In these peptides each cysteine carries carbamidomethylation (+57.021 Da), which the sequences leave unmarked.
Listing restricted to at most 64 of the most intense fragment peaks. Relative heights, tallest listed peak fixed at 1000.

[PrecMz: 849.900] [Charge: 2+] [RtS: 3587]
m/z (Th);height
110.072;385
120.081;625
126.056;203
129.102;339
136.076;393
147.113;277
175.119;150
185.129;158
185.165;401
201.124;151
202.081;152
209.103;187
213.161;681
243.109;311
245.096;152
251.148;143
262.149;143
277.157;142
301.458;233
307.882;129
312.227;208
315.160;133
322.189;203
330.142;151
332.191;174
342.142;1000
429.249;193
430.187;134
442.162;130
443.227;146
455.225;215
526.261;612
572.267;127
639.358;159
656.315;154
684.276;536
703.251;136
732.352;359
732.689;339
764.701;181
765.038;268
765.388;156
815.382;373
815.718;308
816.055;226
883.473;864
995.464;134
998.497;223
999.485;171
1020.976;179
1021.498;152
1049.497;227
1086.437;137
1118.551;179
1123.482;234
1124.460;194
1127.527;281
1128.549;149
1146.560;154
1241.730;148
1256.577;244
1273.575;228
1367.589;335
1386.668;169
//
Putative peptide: ISNQEEDPFIAIHAD
Confidence: firm, 99%
Mods: none
Calculated monoisotopic mass: 1697.7897 Da
Matched intensity: 40%
Bonds covered: 10 of 14
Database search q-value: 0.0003
From protein: Alpha-amylase (amy2a, Q6P5J0)
Residues: 495-509
Neutral mass: 1697.785 Da
Specificity: one end was not made by the enzyme
Order taken from the database: I1-S2, P8-F9, H13-D15
Annotation:
- imm H, 110.07
- imm F, 120.08
- b2, 201.12
- b3, 315.16
- internal-AIH, 322.19
- internal-SNQ, 330.14
- y3, 342.14
- internal-PFIA, 429.25
- b4, 443.23
- y4, 455.23
- y5, 526.26
- b5, 572.27
- y6, 639.36
- b6-NH3, 684.28
- y8, 883.47
- y9, 998.50
- y10, 1127.53
- y11, 1256.58
- y12-NH3, 1367.59

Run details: Sample species: Danio rerio. Label-free proteomics of the zebrafish gastrointestinal tract to identify proteins underlying sexual dimorphism in digestion, absorption and drug metabolism. Sample conditions: material: gastrointestinal tract. Cleavage enzyme: trypsin. The measurements used Q Exactive HF as the mass spectrometer and HCD for fragmentation.